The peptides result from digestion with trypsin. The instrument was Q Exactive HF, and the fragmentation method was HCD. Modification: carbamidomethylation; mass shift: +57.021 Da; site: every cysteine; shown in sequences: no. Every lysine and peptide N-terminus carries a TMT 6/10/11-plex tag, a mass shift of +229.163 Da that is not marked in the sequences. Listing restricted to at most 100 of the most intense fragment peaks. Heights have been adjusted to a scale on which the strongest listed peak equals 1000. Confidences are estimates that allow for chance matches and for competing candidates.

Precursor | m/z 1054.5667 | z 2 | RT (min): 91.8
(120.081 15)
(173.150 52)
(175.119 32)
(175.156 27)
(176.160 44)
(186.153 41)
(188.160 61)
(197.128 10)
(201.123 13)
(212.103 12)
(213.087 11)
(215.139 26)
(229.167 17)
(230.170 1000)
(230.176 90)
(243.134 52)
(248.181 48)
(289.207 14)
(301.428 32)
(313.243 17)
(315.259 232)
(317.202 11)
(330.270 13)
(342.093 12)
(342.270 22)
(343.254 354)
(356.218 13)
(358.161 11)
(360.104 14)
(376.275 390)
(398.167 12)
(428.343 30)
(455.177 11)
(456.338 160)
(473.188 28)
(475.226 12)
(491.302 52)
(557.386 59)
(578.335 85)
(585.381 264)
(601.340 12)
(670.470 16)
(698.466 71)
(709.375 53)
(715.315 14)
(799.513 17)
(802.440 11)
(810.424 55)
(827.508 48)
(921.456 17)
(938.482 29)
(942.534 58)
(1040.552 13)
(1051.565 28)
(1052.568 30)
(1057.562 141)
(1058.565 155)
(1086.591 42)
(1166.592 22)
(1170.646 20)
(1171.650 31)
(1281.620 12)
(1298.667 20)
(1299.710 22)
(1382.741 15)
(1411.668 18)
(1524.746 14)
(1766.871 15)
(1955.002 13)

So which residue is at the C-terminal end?
K, that is, lysine.

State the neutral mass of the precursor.
With 1.00728 as the proton mass, (m/z − 1.00728) × 2 = 2107.119 Da.

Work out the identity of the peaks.
215.139	int(LE-CO)
230.170	cleaved tag
243.134	int(LE)
315.259	a1
342.093	int(EDD-H2O)
343.254	b1
356.218	int(LEL)
358.161	int(LED)
360.104	int(EDD)
376.275	y1
428.343	a2
456.338	b2
473.188	int(LEDD)
491.302	y2
557.386	a3
578.335	y3
585.381	b3
670.470	a4
698.466	b4
709.375	y4
799.513	a5
810.424	y5
827.508	b5
921.456	y6-NH3
938.482	y6
942.534	b6
1051.565	y7
1052.568	y7 isotope
1057.562	b7
1058.565	b7 isotope
1166.592	y8
1170.646	b8
1281.620	y9

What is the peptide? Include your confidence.
ILELEDDIQTMSDK
ID confidence: firm, 99%
Could also be: nothing close